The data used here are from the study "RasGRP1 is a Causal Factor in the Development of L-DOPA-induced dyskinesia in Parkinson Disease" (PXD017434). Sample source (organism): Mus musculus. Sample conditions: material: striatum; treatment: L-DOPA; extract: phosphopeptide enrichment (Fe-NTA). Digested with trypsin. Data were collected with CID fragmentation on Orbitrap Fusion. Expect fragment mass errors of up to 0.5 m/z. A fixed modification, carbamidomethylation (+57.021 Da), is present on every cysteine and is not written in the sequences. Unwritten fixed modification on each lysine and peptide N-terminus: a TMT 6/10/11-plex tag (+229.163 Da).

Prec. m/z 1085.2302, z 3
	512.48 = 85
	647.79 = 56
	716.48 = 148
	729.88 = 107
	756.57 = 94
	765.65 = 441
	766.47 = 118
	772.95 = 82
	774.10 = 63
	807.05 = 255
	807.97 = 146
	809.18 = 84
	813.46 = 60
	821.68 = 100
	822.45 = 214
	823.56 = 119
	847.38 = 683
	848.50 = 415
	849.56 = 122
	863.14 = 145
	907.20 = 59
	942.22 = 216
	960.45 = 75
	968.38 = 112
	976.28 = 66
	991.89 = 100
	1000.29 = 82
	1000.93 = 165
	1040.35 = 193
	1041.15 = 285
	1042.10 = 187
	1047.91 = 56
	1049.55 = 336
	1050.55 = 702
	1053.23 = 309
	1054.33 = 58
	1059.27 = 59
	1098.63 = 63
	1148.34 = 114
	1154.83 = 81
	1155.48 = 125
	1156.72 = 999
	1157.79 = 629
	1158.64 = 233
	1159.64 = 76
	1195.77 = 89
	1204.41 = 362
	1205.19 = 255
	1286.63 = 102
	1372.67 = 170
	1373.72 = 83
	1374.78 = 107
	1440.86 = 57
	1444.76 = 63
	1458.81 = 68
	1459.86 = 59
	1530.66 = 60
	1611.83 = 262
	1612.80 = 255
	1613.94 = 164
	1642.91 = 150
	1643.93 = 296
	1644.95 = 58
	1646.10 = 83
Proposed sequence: RGSGS(ph)VDETLFALPAASEPVIPSSAEK, tentative; else RGS(ph)GSVDETLFALPAASEPVIPSSAEK, tentative
Positional isomers that this scan does not fully resolve.
Source protein: Reticulon-4 (Rtn4, Q99P72); Precursor neutral mass: 3252.669 Da
Explained peaks, taking the likeliest candidate:
- 716.48: b12-H3PO4 2+
- 729.88: b11 2+
- 765.65: b12 2+
- 772.95: b13-H3PO4 2+
- 821.68: b14-H3PO4 2+ or b13 2+
- 847.38: y6
- 848.50: y6 iso1
- 863.14: y15 2+
- 960.45: y7
- 968.38: b7
- 1000.93: b18-H3PO4 2+
- 1049.55: b18 2+
- 1098.63: b20-H3PO4 2+
- 1156.72: y9
- 1157.79: y9 iso1
- 1204.41: b21 2+
- 1372.67: y11
- 1373.72: y11 iso1
- 1458.81: b11
- 1459.86: b11 iso1
- 1611.83: y14
- 1612.80: y14 iso1
- 1642.91: b13